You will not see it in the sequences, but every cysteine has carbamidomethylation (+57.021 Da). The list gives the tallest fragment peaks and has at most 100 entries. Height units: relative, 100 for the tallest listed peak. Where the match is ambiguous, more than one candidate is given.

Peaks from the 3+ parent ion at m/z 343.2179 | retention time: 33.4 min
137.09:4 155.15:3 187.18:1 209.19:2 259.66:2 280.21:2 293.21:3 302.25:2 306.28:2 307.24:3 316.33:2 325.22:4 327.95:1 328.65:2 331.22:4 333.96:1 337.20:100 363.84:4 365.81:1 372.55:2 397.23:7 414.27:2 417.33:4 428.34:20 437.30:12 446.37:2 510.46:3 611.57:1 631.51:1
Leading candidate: R(+10)LHTILEK(+8)
P(correct): 99%
PTMs: a heavy SILAC label on R1 and a heavy SILAC label on K8
Matched intensity: 87%
Cleavages seen: 5 of 7
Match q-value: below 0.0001
Protein: ATP-dependent protease ATPase subunit HslU (hslU, A6QGF4)
Species: Staphylococcus aureus
Order not shown by the fragments: R1-L2, L6-E7
Peak labels:
- 137.09: y1-H2O
- 155.15: y1
- 209.19: b3++
- 259.66: b4++
- 280.21: b2
- 306.28: y5++
- 307.24: b5-H2O++
- 316.33: b5++
- 337.20: precursor-H2O+++
- 363.84: b6-H2O++
- 397.23: y3
- 417.33: b3
- 428.34: b7-H2O++
- 437.30: b7++
- 510.46: y4
- 631.51: b5

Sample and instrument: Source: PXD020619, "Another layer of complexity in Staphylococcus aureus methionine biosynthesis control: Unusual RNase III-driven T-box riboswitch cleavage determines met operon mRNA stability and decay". The sample was obtained from Staphylococcus aureus subsp. aureus str. Newman. Proteolytic enzyme: trypsin. Precursor fragmentation: CID. MS2 resolution: low (0.5 m/z tolerance).